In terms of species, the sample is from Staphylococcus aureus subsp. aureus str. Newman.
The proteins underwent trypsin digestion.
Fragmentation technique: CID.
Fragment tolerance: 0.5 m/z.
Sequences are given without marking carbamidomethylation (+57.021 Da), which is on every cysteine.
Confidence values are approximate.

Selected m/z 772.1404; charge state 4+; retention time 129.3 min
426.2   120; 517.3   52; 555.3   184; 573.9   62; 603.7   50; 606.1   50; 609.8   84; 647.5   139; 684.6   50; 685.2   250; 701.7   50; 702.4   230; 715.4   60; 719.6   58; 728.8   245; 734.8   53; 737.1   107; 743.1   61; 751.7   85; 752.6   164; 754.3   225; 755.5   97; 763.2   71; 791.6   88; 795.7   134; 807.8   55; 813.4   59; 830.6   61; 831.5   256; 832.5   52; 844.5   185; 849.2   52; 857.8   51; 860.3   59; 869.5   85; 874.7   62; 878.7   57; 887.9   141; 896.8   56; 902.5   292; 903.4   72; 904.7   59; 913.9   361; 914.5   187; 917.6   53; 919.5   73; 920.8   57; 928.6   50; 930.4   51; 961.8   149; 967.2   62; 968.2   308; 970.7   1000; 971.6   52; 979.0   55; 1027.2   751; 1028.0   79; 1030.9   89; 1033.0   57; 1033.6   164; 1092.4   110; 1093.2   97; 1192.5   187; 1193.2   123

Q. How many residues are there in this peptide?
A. 27 residues in total.

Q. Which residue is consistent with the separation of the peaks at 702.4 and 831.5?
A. A gap of 129.1 fits glutamate (E), residue mass 129.0.

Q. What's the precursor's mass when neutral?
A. First m/z − 1.00728, then × 4: 3084.532 Da.

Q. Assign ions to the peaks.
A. 426.2: y(3) +QLR[+10.0083]; 555.3: y(4) +E; 702.4: y(5) +F; 831.5: y(6) +E; 902.5: y(7) +A; 1033.6: y(8) +M; 517.3: y(8)^2+; 573.9: y(9)^2+ +I; 734.8: b(13)^2+; 791.6: b(14)^2+ +I; 913.9: b(17)^2+ +SSA; 609.8: b(17)^3+; 970.7: b(18)^2+ +I; 647.5: b(18)^3+; 1027.2: b(19)^2+ +I; 1092.4: b(20)^2+ +M; 728.8: b(20)^3+; 1192.5: b(22)^2+ +AE; 795.7: b(22)^3+; 968.2: b(26)^3+; 813.4: y(6)-H2O; 869.5: b(16)-H2O^2+; 685.2: b(19)^3+ or y(5)-NH3; 832.5: y(6) M+1; 903.4: y(7) M+1

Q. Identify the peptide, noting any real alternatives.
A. TYIFGHK[+8.0142]NPDTDAISSAIIMAEFEQLR[+10.0083]
P(correct): 99%
Runners-up: nothing close

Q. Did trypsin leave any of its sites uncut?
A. No missed sites.